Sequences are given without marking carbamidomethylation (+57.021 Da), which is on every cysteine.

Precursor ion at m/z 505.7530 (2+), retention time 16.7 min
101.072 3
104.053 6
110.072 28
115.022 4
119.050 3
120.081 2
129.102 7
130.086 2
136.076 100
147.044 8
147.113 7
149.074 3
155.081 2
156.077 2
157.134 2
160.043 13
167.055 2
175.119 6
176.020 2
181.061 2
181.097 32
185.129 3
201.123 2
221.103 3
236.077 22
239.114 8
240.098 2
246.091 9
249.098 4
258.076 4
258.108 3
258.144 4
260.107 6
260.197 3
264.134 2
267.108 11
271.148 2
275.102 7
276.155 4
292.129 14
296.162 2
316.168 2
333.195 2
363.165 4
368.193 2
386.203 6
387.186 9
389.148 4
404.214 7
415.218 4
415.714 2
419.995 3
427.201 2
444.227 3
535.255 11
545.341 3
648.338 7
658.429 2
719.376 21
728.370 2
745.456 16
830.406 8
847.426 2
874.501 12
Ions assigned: 147.11 -> y1+ | 276.16 -> y2+ | 404.21 -> y3+ | 535.26 -> y4+ | 648.34 -> y5+ | 719.38 -> y6+ | 847.43 -> y7+ | 292.13 -> b2+ | 363.17 -> b3+ | 129.10 -> y1-H2O+ | 130.09 -> y1-NH3+ | 258.14 -> y2-H2O+ | 386.20 -> y3-H2O+ | 387.19 -> y3-NH3+ | 830.41 -> y7-NH3+ | 415.22 -> y7-H2O++ | 275.10 -> b2-NH3+ | 264.13 -> a2+ | 157.13 -> internal AL-CO | 185.13 -> internal AL | 240.10 -> internal QE-H2O | 258.11 -> internal QE | 260.11 -> internal MQ | 316.17 -> internal ALM | 389.15 -> internal MQE | 444.23 -> internal QALM | 101.07 -> imm(Q) | 104.05 -> imm(M) | 136.08 -> imm(Y)
Candidate: YQALMQEK, probability 0.99
PTMs: none
Molecular formula: C44H71N11O14S
Share of listed intensity explained: 54%
Cleavages seen: 7 of 7
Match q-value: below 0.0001
Source protein: Uncharacterized protein (CHLRE_04g217914v5, A0A2K3DTF4)
Organism: Chlamydomonas reinhardtii
Residues whose order the peaks leave open: none

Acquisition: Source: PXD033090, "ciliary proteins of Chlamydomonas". This one is from Chlamydomonas reinhardtii. The sample: strain: 21gr (CC-1690, mt+); genotype: wild type; material: cilia. The peptides come from proteins digested with trypsin. Fragment spectra were generated by HCD and measured on Q Exactive HF.